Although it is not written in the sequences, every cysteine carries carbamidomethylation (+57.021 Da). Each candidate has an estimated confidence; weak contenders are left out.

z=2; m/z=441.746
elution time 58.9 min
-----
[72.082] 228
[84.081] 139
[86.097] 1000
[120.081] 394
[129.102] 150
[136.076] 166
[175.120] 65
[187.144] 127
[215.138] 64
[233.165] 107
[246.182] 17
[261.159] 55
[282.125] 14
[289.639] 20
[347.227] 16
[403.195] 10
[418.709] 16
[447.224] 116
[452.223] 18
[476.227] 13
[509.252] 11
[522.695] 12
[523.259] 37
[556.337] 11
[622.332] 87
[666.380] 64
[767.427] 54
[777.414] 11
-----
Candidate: LFVAYNR
Reliability: 95%
Theoretical neutral mass: 881.4759 Da; Intensity explained: 71%; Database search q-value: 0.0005; From protein: Ubiquitin carboxyl-terminal hydrolase (usp-4, V6CJY2); Order not fixed by the main ion series: L1-F2, Y5-N6
Identified fragments: 175.12: y1, 452.22: y3, 523.26: y4, 622.33: y5, 261.16: b2, 233.17: a2, 72.08: imm V, 86.10: imm L/I, 120.08: imm F, 136.08: imm Y

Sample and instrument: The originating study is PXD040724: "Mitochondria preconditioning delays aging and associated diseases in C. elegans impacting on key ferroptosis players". Sample from Caenorhabditis elegans. The sample: material: whole worms; extract: tryptic digest of worm lysate. Protease used: trypsin. Note that the instrument was Q Exactive.